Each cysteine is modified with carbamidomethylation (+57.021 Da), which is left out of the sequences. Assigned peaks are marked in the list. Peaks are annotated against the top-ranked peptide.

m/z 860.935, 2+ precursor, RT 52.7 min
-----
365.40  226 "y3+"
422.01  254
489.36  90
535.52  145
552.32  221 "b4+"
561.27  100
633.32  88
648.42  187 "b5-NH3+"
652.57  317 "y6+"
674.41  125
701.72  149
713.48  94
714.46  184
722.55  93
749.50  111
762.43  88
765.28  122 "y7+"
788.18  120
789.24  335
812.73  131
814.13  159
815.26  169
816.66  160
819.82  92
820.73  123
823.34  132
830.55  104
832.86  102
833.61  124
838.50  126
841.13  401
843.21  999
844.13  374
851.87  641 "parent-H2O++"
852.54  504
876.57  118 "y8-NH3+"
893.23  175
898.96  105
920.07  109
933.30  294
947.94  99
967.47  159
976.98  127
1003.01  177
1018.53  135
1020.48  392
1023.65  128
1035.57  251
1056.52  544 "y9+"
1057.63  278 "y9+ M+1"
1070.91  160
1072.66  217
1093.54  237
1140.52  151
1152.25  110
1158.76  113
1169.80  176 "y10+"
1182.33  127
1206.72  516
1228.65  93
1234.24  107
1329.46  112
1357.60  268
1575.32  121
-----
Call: QYM(+15.99)LIYQLGTEAFK (confidence 90%)
Mods: oxidation on M3; Theoretical neutral mass: 1719.8542 Da; Bonds covered: 5 of 13; Protein's organism: Verticillium longisporum; Order not shown by the fragments: Q1-L4, Y6-Q7, G9-E11, A12-K14

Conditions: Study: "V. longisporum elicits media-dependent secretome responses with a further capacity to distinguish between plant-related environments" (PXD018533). The origin of the sample is Verticillium longisporum. Conditions of this sample: strain: Vl43; material: culture supernatant (exoproteome); medium: simulated xylem medium; time: 4 days in test medium after 4 days pre-culture. The protease here was trypsin. Spectra from LTQ Orbitrap Velos, fragmentation method CID. The fragment scans are low resolution (about ±0.5 m/z).